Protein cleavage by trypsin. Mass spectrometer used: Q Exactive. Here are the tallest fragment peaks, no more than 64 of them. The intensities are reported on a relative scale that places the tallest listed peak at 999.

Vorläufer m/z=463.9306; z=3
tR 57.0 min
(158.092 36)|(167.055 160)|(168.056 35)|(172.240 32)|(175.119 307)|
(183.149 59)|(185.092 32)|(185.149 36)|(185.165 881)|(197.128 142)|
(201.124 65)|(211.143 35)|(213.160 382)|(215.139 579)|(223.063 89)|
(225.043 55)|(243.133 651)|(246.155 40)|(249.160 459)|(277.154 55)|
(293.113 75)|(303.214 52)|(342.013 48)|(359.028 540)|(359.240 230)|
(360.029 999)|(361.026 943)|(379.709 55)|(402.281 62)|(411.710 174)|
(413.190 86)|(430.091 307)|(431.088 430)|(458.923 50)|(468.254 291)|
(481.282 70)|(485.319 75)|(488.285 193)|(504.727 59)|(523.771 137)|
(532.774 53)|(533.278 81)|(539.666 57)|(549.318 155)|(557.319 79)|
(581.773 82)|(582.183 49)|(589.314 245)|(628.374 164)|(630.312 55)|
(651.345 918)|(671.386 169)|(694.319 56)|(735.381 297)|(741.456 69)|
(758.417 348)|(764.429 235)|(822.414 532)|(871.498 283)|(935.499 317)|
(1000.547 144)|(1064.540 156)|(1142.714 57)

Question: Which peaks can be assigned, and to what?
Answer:
m/z 185.165: a2
m/z 213.160: b2
m/z 303.214: y2
m/z 379.709: y7-CH4SO 2+
m/z 402.281: y3
m/z 411.710: y7 2+
m/z 468.254: y8 2+
m/z 485.319: y4-CH4SO
m/z 523.771: y9-H2O 2+
m/z 532.774: y9 2+
m/z 549.318: y4
m/z 557.319: y10-CH4SO 2+
m/z 589.314: y10 2+
m/z 671.386: y6-CH4SO
m/z 735.381: y6
m/z 758.417: y7-CH4SO
m/z 822.414: y7
m/z 871.498: y8-CH4SO
m/z 935.499: y8
m/z 1000.547: y9-CH4SO
m/z 1064.540: y9

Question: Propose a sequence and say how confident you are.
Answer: LVLELSGEM[Oxidation]VRK (0.99)

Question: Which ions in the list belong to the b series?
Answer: b2.

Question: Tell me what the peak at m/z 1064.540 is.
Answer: Ion: y9. m/z: 1064.540. Corresponds to the last 9 residues (ELSGEMVRK), charge 1+.